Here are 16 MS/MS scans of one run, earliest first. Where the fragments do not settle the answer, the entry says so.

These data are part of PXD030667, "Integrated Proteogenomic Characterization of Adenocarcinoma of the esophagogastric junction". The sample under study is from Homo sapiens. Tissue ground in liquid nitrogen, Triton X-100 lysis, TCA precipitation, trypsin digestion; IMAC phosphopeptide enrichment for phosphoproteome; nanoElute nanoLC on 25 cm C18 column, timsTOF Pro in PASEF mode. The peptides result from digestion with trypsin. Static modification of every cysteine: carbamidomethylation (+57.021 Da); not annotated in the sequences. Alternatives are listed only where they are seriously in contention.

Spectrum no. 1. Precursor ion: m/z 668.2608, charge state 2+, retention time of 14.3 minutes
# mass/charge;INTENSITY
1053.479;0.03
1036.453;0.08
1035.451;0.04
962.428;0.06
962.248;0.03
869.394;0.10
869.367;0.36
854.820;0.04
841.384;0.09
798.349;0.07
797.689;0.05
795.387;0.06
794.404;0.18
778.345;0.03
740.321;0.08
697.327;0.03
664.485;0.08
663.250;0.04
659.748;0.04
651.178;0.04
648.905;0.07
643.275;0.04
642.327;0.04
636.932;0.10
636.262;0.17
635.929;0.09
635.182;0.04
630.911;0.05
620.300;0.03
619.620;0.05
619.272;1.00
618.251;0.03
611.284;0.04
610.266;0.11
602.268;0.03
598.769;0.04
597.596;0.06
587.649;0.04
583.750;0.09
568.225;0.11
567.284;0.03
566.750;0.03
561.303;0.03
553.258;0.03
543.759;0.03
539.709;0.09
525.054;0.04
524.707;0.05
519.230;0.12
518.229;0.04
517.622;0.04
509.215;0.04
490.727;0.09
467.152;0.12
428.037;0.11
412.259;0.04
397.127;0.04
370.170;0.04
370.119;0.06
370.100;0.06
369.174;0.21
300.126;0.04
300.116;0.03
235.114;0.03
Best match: AEGPGRGDEPS[+79.9663]PS
Match confidence: 98%
Matched intensity: 48%; Protein's organism: Homo sapiens; Neutral mass: 1334.507 Da; Order taken from the database: A1-E2, P4-D8, S11-S13
Peak annotations: 369.174 y4-98, 370.100 y3, 467.152 y4, 490.727 y10-98^2+, 518.229 b11-98^2+, 519.230 y11-98^2+, 539.709 y10^2+, 566.750 b12-98^2+, 568.225 y11^2+, 583.750 y12-98^2+, 619.272 p-98^2+, 659.748 p-17^2+, 740.321 b8, 869.367 b9, 1035.451 b11-98

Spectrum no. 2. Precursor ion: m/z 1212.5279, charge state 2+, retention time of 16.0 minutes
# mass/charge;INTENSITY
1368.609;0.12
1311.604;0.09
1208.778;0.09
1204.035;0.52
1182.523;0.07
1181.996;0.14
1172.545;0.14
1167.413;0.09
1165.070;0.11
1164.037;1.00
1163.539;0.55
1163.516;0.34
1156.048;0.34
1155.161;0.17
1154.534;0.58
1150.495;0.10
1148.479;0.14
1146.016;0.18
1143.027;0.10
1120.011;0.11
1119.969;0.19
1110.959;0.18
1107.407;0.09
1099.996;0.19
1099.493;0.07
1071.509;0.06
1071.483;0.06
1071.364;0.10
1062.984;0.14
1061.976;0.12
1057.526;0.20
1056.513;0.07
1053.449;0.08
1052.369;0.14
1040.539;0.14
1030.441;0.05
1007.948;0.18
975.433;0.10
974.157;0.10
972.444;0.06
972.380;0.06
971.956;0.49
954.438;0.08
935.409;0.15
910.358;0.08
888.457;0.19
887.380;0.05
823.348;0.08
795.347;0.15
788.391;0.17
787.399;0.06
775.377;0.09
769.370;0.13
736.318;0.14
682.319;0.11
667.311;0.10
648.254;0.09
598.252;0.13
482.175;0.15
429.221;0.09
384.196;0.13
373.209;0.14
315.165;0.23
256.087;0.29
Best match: VSQS[+79.9663]PSKDSEENPATEERPEK
Match confidence: 90%
Matched intensity: 33%; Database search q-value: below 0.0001; Protein's organism: Homo sapiens; Neutral mass: 2423.041 Da; Order taken from the database: V1-Q3, P5-N12, P13-A14, E16-R18, P19-K21
Peak annotations: 315.165 b3, 373.209 y3, 769.370 y6-18, 787.399 y6, 888.457 y7, 971.956 y17^2+, 1056.513 y9, 1110.959 y19-17^2+, 1163.539 p-98^2+, 1164.037 p-98^2+ isotope, 1204.035 p-17^2+

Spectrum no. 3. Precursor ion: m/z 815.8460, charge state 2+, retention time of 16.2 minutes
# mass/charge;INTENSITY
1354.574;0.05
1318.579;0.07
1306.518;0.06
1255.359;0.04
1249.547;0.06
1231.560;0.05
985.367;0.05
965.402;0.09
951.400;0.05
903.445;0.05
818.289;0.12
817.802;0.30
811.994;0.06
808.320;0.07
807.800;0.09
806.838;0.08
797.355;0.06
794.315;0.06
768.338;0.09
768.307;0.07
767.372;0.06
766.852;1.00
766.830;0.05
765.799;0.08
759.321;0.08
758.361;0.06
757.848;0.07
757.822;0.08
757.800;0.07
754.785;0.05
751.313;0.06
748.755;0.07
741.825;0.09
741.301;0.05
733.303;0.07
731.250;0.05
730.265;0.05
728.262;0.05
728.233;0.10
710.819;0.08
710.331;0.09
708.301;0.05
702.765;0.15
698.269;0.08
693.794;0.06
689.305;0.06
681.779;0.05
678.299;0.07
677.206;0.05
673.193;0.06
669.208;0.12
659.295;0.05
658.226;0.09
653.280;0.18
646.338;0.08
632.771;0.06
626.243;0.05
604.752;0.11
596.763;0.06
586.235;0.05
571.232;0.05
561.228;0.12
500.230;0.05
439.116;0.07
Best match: SKS[+79.9663]TEDGAELEEQK
Match confidence: 40%
Next best: SKST[+79.9663]EDGAELEEQK (prob. 30%); S[+79.9663]KSTEDGAELEEQK (prob. 15%)
Protein's organism: Homo sapiens; Neutral mass: 1629.677 Da
Peak annotations, taking the likeliest candidate: 646.338 y5, 659.295 y12-98^2+, 693.794 b13-98^2+, 728.262 b6, 758.361 y6-17, 766.852 p-98^2+, 806.838 p-18^2+, 903.445 y8, 985.367 b9

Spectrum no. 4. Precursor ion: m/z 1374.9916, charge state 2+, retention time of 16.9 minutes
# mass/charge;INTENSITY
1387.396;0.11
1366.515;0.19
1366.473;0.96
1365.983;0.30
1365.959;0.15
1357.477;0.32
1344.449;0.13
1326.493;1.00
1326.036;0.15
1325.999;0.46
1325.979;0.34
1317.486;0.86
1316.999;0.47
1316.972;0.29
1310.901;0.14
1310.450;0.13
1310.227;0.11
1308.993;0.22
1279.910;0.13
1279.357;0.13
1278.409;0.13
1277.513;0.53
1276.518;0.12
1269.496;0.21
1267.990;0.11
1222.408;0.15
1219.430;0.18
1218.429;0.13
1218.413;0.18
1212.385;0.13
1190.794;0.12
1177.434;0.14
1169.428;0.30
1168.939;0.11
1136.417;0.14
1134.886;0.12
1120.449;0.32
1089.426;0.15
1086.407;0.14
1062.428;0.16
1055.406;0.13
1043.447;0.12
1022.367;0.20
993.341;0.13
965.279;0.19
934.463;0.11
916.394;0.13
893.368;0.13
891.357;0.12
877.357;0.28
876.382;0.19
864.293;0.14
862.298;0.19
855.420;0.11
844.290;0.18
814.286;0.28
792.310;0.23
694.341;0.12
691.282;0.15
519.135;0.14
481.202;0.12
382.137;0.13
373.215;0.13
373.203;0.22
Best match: EGQPS[+79.9663]PADEKGNDS[+79.9663]DGEGESDDPEK
Match confidence: 90%
Matched intensity: 32%; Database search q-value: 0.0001; Protein's organism: Homo sapiens; Neutral mass: 2747.969 Da; Order taken from the database: G2-D8, E9-D13, G16-D22, P23-K25
Peak annotations: 373.203 y3, 481.202 b5-98, 844.290 b15^2+, 862.298 b8, 864.293 b16-17^2+, 893.368 b9-98, 993.341 y18-17^2+, 1062.428 y10, 1168.939 y22-98^2+, 1177.434 y11, 1310.450 y24^2+, 1325.999 p-98^2+, 1326.493 p-98^2+ isotope, 1344.449 y12, 1365.983 p-18^2+, 1366.473 p-17^2+

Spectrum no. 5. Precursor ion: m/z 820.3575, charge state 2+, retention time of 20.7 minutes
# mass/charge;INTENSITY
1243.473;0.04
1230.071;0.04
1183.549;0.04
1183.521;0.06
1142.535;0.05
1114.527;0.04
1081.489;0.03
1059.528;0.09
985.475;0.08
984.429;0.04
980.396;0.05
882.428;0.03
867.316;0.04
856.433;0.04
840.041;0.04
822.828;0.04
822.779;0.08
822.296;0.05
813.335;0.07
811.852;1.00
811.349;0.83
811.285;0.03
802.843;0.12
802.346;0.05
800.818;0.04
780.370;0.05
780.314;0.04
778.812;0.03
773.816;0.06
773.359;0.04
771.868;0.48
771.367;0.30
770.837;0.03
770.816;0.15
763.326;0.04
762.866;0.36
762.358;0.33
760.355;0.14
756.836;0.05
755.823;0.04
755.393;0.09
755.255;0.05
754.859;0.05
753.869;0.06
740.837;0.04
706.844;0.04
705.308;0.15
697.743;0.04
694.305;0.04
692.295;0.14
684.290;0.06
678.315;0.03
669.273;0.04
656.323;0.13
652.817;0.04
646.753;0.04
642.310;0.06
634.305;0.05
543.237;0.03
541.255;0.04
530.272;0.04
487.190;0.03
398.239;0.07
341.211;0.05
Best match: ETKS[+79.9663]EETLDEGPPK
Match confidence: 99%
Matched intensity: 53%; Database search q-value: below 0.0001; Protein's organism: Homo sapiens; Neutral mass: 1638.700 Da; Order taken from the database: K3-S4, D9-E10, G11-K14
Peak annotations: 398.239 y4, 642.310 y6, 656.323 y12-98^2+, 705.308 y12^2+, 706.844 y13-98^2+, 755.393 y7, 755.823 y13^2+, 771.367 p-98^2+, 771.868 p-98^2+ isotope, 811.349 p-18^2+, 811.852 p-17^2+, 856.433 y8, 867.316 b7-18, 980.396 b8-18, 985.475 y9, 1114.527 y10, 1183.549 y11-98

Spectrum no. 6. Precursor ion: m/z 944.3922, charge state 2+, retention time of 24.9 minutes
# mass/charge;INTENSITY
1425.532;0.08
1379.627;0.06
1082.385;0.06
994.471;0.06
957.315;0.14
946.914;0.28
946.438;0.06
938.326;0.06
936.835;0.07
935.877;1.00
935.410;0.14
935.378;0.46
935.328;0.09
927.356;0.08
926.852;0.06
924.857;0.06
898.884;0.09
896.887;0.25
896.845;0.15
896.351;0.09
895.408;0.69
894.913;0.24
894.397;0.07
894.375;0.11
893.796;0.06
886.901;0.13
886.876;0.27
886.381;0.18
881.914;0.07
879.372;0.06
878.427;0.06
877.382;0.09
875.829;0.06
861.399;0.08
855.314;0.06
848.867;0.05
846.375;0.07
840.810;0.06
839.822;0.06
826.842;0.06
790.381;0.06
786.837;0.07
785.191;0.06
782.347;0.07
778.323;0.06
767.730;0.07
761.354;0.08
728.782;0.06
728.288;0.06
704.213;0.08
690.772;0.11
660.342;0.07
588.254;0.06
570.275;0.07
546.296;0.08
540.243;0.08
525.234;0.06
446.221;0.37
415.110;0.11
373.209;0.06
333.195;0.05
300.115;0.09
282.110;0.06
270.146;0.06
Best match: QHS[+79.9663]GDHENLMNVPSDK
Match confidence: 60%
Neutral mass: 1886.770 Da
Peak annotations: 415.110 b3-18, 446.221 y4, 790.381 y7, 895.408 p-98^2+, 935.378 p-18^2+, 935.877 p-17^2+, 1425.532 b12-17

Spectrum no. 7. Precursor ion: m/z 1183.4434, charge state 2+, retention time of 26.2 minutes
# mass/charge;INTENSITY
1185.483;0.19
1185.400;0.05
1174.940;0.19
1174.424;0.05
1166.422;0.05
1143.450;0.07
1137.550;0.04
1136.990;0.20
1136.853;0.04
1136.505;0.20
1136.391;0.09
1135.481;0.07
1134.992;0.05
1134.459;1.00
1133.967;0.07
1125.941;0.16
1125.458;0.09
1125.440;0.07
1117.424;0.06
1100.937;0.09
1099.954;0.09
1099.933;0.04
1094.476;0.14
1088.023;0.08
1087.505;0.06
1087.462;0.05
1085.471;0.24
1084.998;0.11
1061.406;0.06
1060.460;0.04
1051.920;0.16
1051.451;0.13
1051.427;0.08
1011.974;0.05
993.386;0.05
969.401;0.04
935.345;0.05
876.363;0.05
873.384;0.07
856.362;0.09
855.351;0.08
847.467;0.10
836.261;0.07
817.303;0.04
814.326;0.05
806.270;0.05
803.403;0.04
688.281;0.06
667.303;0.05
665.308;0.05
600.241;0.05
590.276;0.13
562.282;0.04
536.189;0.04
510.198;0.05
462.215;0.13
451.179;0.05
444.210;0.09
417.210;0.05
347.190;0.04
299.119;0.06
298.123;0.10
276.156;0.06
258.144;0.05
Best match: S[+79.9663]PMSTNSSVHTGS[+79.9663]DVEQDAEK
Match confidence: 45%
Next best: S[+79.9663]PMSTNSSVHT[+79.9663]GSDVEQDAEK (prob. 30%); S[+79.9663]PMSTNSS[+79.9663]VHTGSDVEQDAEK (prob. 10%); S[+79.9663]PMSTNS[+79.9663]SVHTGSDVEQDAEK (prob. 5%)
Protein's organism: Homo sapiens; Neutral mass: 2364.872 Da
Peak annotations, taking the likeliest candidate: 258.144 y2-18, 276.156 y2, 298.123 b3-98, 347.190 y3, 444.210 y4-18, 462.215 y4, 590.276 y5, 600.241 b6-98, 873.384 b9-98, 1051.427 y19^2+, 1051.920 y19^2+ isotope, 1061.406 b20-98^2+, 1099.954 y20^2+, 1134.459 p-98^2+, 1174.424 p-18^2+, 1174.940 p-17^2+

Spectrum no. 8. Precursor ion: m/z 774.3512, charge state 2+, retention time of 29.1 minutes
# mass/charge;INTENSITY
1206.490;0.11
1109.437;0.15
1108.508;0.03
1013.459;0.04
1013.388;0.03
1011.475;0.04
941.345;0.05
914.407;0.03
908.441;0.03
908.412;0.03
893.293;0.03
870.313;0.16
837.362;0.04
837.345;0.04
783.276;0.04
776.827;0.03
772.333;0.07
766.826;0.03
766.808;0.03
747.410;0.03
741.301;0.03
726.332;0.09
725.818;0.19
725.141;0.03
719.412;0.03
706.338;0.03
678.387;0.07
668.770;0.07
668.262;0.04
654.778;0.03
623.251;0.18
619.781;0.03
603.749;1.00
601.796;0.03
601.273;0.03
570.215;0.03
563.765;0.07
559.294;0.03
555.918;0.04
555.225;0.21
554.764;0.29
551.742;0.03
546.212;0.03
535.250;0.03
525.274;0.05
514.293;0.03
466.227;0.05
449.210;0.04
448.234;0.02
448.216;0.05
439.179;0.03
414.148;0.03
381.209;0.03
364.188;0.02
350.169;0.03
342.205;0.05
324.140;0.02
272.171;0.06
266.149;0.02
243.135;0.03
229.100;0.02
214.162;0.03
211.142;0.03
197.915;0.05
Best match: VIEPPAASCPSS[+79.9663]PR
Match confidence: 90%
Next best: VIEPPAASCPS[+79.9663]SPR (prob. 10%)
Matched intensity: 63%; Protein's organism: Homo sapiens; Neutral mass: 1546.688 Da; Order taken from the database: V1-I2, P5-A6, P10-S12, P13-R14
Peak annotations, taking the likeliest candidate: 243.135 IE internal, 266.149 PPA internal, 272.171 y2, 342.205 b3, 525.274 y5-98, 546.212 y10-18^2+, 554.764 y11-98^2+, 555.225 y10^2+, 603.749 y11^2+, 623.251 y5, 668.262 y12^2+, 678.387 b7, 747.410 b8-18, 772.333 y7-98, 783.276 y6, 870.313 y7, 914.407 y9-98, 941.345 y8, 1011.475 y10-98, 1108.508 y11-98, 1109.437 y10, 1206.490 y11

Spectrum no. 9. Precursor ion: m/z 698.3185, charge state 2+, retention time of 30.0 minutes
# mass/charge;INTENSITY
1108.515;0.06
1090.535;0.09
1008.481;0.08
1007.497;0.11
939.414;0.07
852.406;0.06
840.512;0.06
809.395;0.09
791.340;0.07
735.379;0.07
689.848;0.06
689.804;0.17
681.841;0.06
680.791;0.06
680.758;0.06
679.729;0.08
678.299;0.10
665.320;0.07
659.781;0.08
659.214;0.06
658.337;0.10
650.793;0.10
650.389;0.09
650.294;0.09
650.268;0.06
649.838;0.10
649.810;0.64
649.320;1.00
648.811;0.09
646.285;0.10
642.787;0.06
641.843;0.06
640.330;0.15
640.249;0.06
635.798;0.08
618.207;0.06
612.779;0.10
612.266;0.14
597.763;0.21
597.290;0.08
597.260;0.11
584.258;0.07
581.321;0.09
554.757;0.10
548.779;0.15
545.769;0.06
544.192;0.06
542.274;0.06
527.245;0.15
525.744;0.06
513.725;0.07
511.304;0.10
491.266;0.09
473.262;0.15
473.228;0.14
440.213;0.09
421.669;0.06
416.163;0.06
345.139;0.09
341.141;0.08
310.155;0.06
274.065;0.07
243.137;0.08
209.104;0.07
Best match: TADGLFHT[+79.9663]PTQK
Match confidence: 90%
Matched intensity: 26%; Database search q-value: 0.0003; Protein's organism: Homo sapiens; Neutral mass: 1394.622 Da; Order taken from the database: T1-A2, L5-F6, H7-T8, P9-K12
Peak annotations: 345.139 b4, 440.213 b5-18, 473.262 y4, 554.757 y9^2+, 612.266 y10^2+, 649.320 p-98^2+, 689.804 p-17^2+, 791.340 y6, 1108.515 y9

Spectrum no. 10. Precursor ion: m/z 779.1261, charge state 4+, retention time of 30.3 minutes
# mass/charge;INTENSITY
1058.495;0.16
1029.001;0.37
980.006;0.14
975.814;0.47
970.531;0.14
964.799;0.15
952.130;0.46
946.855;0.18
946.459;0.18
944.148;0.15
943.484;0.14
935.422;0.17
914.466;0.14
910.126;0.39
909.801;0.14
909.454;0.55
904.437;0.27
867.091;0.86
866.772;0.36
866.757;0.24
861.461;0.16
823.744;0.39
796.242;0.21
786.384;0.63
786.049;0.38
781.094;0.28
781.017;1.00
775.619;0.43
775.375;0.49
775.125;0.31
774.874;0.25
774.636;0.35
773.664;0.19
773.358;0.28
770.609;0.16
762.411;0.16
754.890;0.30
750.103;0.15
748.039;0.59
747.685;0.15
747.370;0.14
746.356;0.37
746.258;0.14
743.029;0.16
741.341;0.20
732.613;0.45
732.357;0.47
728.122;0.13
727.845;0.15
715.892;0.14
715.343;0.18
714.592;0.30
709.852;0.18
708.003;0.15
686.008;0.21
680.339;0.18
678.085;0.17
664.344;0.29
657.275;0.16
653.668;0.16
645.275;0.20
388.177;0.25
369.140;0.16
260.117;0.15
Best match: STAQQELDGKPAS[+79.9663]PTPVIVASHTANKEEK
Match confidence: 30%
Next best: STAQQELDGKPASPT[+79.9663]PVIVASHTANKEEK (prob. 10%)
Neutral mass: 3112.475 Da
Peak annotations, taking the likeliest candidate: 260.117 b3, 388.177 b4, 645.275 b6, 653.668 y18^3+, 686.008 y19^3+, 741.341 b7-17, 747.370 b15-98^2+, 774.636 p-18^4+, 774.874 p-17^4+, 775.125 p-17^4+ isotope, 775.375 p-17^4+ 2nd isotope, 775.619 p-17^4+ 3rd isotope, 786.049 y22^3+, 786.384 y22^3+ isotope, 823.744 y23^3+, 866.772 y24^3+, 909.454 y25^3+, 952.130 y26^3+, 975.814 y27^3+, 1058.495 b10

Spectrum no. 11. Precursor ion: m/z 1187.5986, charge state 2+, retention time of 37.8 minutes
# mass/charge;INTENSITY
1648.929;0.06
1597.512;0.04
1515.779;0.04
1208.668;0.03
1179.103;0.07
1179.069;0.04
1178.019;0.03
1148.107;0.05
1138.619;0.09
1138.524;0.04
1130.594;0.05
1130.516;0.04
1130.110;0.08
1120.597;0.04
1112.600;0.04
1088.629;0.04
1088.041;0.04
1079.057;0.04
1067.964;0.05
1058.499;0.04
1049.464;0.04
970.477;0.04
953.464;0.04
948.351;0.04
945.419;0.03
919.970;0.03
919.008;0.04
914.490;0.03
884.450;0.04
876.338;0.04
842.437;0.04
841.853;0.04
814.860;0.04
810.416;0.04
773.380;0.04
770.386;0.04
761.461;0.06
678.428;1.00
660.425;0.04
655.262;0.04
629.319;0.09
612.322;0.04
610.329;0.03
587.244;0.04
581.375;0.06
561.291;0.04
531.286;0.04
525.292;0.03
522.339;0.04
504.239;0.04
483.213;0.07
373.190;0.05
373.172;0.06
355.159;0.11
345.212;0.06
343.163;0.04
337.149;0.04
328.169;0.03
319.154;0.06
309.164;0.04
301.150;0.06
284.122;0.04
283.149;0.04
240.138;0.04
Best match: EATAQKPTGSVGSTVTT[+79.9663]PPPLVR
Match confidence: 80%
Neutral mass: 2373.183 Da
Peak annotations: 284.122 b3-18, 301.150 TAQ internal, 343.163 PTGS internal, 355.159 b4-18, 373.172 b4, 483.213 b5-18, 581.375 y5, 629.319 b6, 678.428 y6, 761.461 y7-98, 884.450 b9, 953.464 b10-18, 1079.057 y21-17^2+, 1138.619 p-98^2+, 1179.103 p-17^2+, 1515.779 b16

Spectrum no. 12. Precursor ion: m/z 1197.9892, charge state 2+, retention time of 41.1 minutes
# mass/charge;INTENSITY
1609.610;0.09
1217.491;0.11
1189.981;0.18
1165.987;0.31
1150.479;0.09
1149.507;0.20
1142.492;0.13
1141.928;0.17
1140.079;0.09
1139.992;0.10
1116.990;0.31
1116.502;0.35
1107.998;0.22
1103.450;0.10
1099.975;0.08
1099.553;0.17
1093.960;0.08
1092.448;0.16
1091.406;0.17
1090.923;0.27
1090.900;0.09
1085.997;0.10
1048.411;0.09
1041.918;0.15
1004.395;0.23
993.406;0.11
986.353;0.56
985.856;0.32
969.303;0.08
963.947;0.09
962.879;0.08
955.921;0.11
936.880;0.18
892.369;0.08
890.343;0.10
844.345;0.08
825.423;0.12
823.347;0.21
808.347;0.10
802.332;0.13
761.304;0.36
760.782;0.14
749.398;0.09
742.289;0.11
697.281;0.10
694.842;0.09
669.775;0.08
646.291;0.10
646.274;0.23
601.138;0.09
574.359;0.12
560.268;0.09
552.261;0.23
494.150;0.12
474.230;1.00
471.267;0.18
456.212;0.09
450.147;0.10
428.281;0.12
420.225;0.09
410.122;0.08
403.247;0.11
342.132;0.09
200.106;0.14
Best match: LTPLPEDNS[+79.9663]MNVDQDGDPSDR
Match confidence: 99%
Matched intensity: 39%; Protein's organism: Homo sapiens; Neutral mass: 2393.964 Da; Order taken from the database: L1-T2, P3-L4, P5-M10, D13-Q14, G16-D17, P18-R21
Peak annotations: 456.212 y4-18, 474.230 y4, 552.261 PLPED internal, 646.274 y6, 761.304 y7, 936.880 y17-98^2+, 985.856 y17^2+, 986.353 y17^2+ isotope, 993.406 y18-98^2+, 1004.395 y9, 1041.918 y19-98^2+, 1090.923 y19^2+, 1092.448 y20-98^2+, 1103.450 y10, 1217.491 y11

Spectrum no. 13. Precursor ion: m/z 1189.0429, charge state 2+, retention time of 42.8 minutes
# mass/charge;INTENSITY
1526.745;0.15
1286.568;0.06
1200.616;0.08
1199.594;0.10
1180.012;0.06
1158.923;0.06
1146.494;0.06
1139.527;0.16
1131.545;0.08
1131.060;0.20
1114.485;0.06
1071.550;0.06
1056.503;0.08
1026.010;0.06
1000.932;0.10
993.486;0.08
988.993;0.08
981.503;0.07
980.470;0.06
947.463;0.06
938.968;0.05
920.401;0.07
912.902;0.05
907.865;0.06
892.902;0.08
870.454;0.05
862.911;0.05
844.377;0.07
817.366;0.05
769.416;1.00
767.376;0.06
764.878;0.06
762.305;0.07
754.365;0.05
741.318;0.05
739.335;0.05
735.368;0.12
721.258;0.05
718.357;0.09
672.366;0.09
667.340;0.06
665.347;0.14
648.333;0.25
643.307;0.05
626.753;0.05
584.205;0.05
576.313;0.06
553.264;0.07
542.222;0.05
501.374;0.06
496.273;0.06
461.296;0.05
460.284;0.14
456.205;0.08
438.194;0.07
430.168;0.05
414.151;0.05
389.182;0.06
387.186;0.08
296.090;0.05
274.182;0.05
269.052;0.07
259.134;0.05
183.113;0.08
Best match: DVATS[+79.9663]PISPTENNTTPPDALTR
Match confidence: 55%
Next best: DVATSPIS[+79.9663]PTENNTTPPDALTR (prob. 30%)
Protein's organism: Homo sapiens; Neutral mass: 2376.071 Da
Peak annotations, taking the likeliest candidate: 387.186 b4, 456.205 b5-98, 460.284 y4, 496.273 PISPT internal, 553.264 b6-98, 672.366 y6, 769.416 y7, 870.454 y8, 1131.545 y21^2+, 1199.594 y11, 1526.745 y14

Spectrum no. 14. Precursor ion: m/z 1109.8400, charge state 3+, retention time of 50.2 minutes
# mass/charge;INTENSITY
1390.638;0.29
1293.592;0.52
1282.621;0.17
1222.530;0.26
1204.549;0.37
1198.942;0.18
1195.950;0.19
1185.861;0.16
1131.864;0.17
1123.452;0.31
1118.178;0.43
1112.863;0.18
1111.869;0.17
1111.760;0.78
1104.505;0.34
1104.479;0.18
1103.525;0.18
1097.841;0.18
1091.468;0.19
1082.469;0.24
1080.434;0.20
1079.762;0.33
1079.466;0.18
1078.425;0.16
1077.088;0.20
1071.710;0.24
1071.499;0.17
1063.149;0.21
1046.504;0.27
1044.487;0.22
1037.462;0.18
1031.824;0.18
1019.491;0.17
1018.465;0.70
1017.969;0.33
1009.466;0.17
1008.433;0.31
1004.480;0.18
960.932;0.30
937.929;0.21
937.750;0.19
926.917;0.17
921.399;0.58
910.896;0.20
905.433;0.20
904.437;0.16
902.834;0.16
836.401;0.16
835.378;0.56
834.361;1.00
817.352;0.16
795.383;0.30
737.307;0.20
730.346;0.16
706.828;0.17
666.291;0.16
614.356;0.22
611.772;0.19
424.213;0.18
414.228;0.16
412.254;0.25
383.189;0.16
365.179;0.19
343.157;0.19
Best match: LAQTLSCNYNQPSLDDVSVVDSSPASS[+79.9663]PPAK
Match confidence: 70%
Next best: LAQTLSCNYNQPSLDDVSVVDSSPAS[+79.9663]SPPAK (prob. 20%)
Protein's organism: Homo sapiens; Neutral mass: 3326.498 Da
Peak annotations, taking the likeliest candidate: 343.157 SSPA internal, 412.254 y4, 414.228 b4, 611.772 y12^2+, 614.356 b6, 666.291 y6, 817.352 y8-17, 834.361 y8, 921.399 y9, 960.932 y19-17^2+, 1008.433 y10, 1009.466 y20-17^2+, 1017.969 y20^2+, 1018.465 y20^2+ isotope, 1123.452 y11, 1222.530 y12, 1293.592 b11, 1390.638 b12

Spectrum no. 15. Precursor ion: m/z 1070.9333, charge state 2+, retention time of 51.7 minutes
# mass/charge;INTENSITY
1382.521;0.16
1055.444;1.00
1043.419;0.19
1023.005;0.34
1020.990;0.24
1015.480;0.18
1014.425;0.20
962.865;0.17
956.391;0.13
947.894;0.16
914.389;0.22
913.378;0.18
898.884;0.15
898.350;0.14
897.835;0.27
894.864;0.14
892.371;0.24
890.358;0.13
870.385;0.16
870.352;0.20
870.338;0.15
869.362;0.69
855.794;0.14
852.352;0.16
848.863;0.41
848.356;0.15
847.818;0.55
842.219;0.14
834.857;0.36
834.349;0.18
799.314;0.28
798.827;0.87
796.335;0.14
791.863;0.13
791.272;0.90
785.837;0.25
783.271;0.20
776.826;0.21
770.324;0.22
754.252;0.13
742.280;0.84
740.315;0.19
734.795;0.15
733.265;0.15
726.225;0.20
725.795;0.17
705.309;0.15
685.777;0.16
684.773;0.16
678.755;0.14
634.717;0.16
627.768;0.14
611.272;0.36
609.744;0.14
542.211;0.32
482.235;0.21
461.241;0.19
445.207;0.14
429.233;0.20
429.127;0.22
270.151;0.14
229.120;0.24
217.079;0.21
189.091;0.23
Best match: SKHEEEEWT[+79.9663]DDDLVESL
Match confidence: 99%
Matched intensity: 42%; Protein's organism: Homo sapiens; Neutral mass: 2139.852 Da; Order taken from the database: S1-E4, T9-D12, V14-L17
Peak annotations: 229.120 DL internal, 429.233 y4-18, 482.235 b4, 611.272 b5, 684.773 b11-98^2+, 740.315 b6, 742.280 b12-98^2+, 791.272 b12^2+, 798.827 b13-98^2+, 847.818 b13^2+, 848.356 b14-98^2+, 869.362 b7, 914.389 y15-98^2+, 956.391 b16-98^2+, 1055.444 b8

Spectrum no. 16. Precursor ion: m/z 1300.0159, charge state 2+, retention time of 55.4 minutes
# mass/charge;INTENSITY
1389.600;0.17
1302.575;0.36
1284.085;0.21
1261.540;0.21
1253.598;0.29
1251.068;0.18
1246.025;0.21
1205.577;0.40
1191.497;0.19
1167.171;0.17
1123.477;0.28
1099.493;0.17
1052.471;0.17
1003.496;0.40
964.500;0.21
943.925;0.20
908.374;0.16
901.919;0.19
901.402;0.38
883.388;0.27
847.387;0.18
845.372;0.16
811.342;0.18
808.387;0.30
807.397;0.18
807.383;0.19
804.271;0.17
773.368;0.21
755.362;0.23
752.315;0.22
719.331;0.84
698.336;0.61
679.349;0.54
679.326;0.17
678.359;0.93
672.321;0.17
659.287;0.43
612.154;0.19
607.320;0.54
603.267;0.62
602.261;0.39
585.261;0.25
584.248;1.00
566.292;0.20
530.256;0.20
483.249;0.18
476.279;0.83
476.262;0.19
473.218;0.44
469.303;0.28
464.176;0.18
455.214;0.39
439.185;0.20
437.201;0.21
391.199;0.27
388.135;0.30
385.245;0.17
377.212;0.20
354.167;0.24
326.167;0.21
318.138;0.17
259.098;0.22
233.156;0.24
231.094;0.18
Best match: ELTEELGELEAS[+79.9663]S[+79.9663]DEEAMVTTR
Match confidence: 90%
Matched intensity: 30%; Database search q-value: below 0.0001; Protein's organism: Homo sapiens; Neutral mass: 2598.017 Da; Order taken from the database: E1-E4, L6-E8, L9-E15, T20-R22
Peak annotations: 326.167 b3-18, 377.212 y3, 455.214 b4-18, 473.218 b4, 476.279 y4, 584.248 b5-18, 602.261 b5, 607.320 y5, 678.359 y6, 807.397 y7, 883.388 b8-18, 901.402 b8